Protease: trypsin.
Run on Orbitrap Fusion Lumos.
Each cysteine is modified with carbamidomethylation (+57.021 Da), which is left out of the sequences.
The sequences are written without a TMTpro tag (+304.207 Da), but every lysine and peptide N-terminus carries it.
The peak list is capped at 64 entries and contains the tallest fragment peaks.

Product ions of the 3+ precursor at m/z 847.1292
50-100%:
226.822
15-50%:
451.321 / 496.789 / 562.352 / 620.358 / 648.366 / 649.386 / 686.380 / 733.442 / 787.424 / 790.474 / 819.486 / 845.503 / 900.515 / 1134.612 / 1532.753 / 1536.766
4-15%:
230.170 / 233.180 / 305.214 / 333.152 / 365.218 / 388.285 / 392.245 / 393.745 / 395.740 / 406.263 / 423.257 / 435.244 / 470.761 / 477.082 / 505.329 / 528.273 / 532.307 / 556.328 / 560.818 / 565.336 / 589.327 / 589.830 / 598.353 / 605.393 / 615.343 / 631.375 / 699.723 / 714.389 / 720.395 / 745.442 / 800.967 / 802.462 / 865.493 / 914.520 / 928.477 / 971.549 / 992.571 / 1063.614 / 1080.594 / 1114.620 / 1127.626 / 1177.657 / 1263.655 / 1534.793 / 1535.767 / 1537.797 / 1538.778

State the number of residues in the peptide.
22 residues long.

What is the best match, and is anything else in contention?
TGVSPVFAGGVEYAITPEIATR, probability 0.99

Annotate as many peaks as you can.
cleaved tag = 305.214; b(1) = 406.263; b(3) = 562.352; y(5) = 589.327; b(4)-H2O = 631.375; b(4) = 649.386; y(6) = 686.380; y(7) = 787.424; b(6) = 845.503; y(8) = 900.515; y(9) = 971.549; b(7) = 992.571; b(8) = 1063.614; y(10) = 1134.612; b(10) = 1177.657; y(11) = 1263.655